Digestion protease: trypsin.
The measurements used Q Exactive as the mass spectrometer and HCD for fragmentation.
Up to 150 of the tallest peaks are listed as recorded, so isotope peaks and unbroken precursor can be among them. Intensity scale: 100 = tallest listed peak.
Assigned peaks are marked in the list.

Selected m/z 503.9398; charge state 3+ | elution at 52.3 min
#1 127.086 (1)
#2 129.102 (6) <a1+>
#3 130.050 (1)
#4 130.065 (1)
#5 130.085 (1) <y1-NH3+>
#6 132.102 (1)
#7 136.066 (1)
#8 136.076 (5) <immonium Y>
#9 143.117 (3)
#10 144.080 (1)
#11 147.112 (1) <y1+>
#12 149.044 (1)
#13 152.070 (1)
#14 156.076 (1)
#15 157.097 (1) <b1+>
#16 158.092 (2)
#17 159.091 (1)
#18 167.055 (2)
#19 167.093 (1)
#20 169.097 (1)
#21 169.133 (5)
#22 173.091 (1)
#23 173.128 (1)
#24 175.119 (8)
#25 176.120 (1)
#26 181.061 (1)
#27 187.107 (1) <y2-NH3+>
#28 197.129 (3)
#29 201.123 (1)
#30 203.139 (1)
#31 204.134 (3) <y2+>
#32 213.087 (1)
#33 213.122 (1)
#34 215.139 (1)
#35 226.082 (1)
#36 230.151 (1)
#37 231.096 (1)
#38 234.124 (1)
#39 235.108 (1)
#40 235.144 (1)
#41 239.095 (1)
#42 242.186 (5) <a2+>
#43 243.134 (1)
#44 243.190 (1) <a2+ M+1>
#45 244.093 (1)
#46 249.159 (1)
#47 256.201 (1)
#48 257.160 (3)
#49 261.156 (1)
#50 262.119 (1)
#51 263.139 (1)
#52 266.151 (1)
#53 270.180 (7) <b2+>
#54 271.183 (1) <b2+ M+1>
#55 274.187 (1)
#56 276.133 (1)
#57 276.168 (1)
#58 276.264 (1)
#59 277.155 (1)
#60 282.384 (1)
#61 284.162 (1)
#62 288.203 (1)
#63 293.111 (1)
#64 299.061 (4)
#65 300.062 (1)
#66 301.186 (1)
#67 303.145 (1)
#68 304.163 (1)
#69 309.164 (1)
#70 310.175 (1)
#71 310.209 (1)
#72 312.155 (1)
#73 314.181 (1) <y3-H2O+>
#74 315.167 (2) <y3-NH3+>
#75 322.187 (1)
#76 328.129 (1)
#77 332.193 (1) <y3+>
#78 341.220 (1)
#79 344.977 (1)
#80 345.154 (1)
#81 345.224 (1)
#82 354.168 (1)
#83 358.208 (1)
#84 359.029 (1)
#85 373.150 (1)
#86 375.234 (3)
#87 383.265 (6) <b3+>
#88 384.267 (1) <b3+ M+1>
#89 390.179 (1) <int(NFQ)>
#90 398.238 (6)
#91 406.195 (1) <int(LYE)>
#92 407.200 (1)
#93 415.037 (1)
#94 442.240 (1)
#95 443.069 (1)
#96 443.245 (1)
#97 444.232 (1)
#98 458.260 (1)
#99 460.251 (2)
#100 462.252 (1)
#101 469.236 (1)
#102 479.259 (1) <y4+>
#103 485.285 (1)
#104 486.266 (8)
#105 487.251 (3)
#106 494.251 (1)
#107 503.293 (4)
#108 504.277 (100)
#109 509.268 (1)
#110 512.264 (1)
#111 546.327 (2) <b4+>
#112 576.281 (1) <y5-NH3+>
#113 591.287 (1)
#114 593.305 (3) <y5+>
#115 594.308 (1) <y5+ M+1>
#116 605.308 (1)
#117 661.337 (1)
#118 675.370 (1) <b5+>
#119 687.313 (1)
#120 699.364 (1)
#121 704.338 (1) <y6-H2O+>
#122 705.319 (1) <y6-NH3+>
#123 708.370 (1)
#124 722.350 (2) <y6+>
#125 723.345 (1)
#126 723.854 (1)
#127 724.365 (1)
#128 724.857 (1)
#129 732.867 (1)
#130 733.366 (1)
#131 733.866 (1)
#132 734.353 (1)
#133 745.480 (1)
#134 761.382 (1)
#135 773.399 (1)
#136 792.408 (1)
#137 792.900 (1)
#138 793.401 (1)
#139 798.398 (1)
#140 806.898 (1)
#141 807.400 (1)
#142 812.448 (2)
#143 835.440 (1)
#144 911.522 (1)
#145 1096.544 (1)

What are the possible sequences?
1. [Carbamidomethyl]-VILYELENFQGK (confidence 90%)